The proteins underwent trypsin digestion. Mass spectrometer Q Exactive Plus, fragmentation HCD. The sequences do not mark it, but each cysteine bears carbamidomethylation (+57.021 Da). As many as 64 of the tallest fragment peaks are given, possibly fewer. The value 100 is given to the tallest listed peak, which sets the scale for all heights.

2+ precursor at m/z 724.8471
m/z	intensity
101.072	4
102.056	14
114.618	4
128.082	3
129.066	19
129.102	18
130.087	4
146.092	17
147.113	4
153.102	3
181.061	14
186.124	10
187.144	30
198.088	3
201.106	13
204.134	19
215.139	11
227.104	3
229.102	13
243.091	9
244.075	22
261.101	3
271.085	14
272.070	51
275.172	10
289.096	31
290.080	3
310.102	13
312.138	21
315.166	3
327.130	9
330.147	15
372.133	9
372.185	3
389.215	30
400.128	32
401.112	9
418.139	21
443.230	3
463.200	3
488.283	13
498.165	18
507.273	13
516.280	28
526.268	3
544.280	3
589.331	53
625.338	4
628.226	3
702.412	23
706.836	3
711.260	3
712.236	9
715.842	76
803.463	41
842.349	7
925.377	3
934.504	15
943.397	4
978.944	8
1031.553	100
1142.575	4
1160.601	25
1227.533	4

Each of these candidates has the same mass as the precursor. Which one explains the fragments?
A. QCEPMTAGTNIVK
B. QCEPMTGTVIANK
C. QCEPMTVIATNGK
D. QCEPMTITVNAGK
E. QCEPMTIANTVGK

Candidate D. Count of matched b and y ions: 9 for A, 9 for B, 10 for C, 14 for D and 11 for E.

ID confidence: very strong
Assigned peaks:
101.07: a1
102.06: Imm-E
129.07: internal AG
129.10: y1-18
130.09: y1-17
147.11: y1
186.12: y2-18
187.14: internal TI-28
201.11: internal PM-28
204.13: y2
215.14: internal TI
227.10: internal EP
229.10: internal PM
261.10: a2
271.09: b2-18
272.07: b2-17
275.17: y3
289.10: b2
290.08: internal CE
312.14: internal PMT-18
315.17: internal TVN
330.15: internal PMT
372.19: y4-17
389.22: y4
400.13: b3-18
401.11: b3-17
418.14: b3
443.23: internal PMTI
488.28: y5
498.17: b4-17
507.27: y10-18(2+)
516.28: y10(2+)
544.28: internal PMTIT
589.33: y6
628.23: b5-18
702.41: y7
715.84: parent-18(2+)
803.46: y8
842.35: b7-18
934.50: y9
943.40: b8-18
1031.55: y10
1160.60: y11